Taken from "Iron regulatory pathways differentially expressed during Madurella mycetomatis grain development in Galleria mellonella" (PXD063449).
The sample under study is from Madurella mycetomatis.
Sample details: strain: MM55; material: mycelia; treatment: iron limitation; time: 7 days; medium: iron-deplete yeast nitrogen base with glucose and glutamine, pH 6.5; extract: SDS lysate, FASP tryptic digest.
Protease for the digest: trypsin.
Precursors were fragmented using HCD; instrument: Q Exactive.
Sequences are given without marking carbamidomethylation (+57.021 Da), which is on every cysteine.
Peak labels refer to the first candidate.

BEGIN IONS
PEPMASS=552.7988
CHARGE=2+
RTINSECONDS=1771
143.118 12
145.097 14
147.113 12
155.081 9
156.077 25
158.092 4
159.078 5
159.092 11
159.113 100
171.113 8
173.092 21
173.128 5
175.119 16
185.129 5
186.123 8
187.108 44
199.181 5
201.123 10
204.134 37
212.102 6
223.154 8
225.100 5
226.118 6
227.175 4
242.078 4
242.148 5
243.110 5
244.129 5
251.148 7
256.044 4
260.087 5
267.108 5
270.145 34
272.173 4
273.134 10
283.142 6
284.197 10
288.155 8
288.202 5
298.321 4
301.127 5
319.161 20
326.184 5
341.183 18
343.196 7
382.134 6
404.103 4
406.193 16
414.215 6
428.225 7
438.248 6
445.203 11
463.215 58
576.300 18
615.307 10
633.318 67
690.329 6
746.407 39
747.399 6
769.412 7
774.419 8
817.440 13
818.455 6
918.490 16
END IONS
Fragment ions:
147.113: y1 +K
204.134: y2 +G
319.161: y3 +D
406.193: y4 +S
463.215: y5 +G
576.300: y6 +I
633.318: y7 +G
746.407: y8 +L
817.440: y9 +A
918.490: y10 +T
187.108: b2 +SV
288.155: b3 +T
186.123: y2-H2O
445.203: y5-H2O
615.307: y7-H2O
270.145: b3-H2O
341.183: b4-H2O
159.113: a2
143.118: internal-LG-CO
145.097: internal-TA-CO
155.081: internal-TA-H2O
171.113: internal-LG
173.092: internal-TA
173.128: internal-VT-CO
185.129: internal-AL
201.123: internal-VT
242.078: internal-GSD-H2O
242.148: internal-ALG
260.087: internal-GSD
284.197: internal-LGI
343.196: internal-TALG
Sequence: SVTALGIGSDGK (firm, 99%)
Mods: none; Molecular formula: C46H81N13O18; Share of listed intensity explained: 75%; Bonds covered: 10 of 11; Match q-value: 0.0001; Order not fixed by the main ion series: S1-V2